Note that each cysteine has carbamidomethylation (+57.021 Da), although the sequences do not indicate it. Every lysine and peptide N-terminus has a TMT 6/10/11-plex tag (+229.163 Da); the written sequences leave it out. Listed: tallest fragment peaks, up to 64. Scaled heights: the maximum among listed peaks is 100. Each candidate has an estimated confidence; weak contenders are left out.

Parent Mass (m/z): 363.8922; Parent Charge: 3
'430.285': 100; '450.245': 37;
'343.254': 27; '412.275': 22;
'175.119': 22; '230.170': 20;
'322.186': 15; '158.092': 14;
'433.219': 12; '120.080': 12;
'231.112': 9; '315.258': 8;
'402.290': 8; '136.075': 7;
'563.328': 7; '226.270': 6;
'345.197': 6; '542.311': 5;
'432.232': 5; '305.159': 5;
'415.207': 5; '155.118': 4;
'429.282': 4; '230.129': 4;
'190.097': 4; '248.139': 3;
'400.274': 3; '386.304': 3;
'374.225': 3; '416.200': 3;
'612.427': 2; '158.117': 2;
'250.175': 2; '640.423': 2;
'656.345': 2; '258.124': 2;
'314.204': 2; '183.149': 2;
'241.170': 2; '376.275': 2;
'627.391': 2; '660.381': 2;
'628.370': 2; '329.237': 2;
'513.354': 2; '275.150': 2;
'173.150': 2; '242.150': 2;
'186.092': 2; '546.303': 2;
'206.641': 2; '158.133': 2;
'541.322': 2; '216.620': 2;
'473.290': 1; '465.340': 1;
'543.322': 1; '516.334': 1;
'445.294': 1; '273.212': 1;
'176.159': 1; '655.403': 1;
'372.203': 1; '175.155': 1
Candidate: ISPLQFR (0.80); else LSPLQFR (0.15)
Assignments (best match): 120.080 imm(F); 158.092 y1-17; 175.119 y1; 230.170 tag ion; 242.150 int LQ; 305.159 y2-17; 315.258 a1; 322.186 y2; 343.254 b1; 402.290 a2; 412.275 b2-18; 430.285 b2; 432.232 y3-18; 433.219 y3-17; 450.245 y3; 546.303 y4-17; 563.328 y4; 612.427 a4; 640.423 b4; 660.381 y5

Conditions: The origin of the sample is Homo sapiens. The study examines how the kinase MST4 drives osteosarcoma cell proliferation. SaOS-2 osteosarcoma cells overexpressing MST4 were compared with empty-vector control cells (three dish replicates each) by TMT-labelled quantitative proteomics, with follow-up PRM validation and siRNA knockdown of candidate proteins. The peptides result from digestion with trypsin. Data were collected with HCD fragmentation on Orbitrap Fusion.